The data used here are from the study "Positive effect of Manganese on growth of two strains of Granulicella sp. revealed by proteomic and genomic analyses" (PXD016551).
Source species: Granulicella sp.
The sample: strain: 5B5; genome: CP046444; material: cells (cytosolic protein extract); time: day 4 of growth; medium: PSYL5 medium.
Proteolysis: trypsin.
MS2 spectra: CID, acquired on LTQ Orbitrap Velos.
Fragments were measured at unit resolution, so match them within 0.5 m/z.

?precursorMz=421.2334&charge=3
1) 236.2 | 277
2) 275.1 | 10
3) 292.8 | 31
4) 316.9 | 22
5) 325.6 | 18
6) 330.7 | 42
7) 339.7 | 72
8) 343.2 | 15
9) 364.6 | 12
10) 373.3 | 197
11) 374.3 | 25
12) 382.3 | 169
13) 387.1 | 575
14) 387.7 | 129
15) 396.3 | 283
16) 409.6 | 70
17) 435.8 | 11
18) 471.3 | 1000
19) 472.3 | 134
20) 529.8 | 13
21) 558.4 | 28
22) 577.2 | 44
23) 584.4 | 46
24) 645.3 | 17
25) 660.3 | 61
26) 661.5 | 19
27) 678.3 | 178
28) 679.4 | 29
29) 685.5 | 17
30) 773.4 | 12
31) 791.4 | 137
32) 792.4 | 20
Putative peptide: KN[Deamidated]GEFTIPGIGK (more likely than not); alternatively KN[Deamidated]GEFTIPGLGK (less likely)
Marked peaks (top candidate): 471.3 y5, 236.2 y5 2+, 584.4 y6, 292.8 y6 2+, 685.5 y7, 577.2 b5, 678.3 b6, 339.7 b6 2+, 791.4 b7, 396.3 b7 2+, 660.3 b6-H2O, 330.7 b6-H2O 2+, 387.1 b7-H2O 2+, 472.3 y5 isotope, 661.5 b6-H2O isotope, 679.4 b6 isotope, 792.4 b7 isotope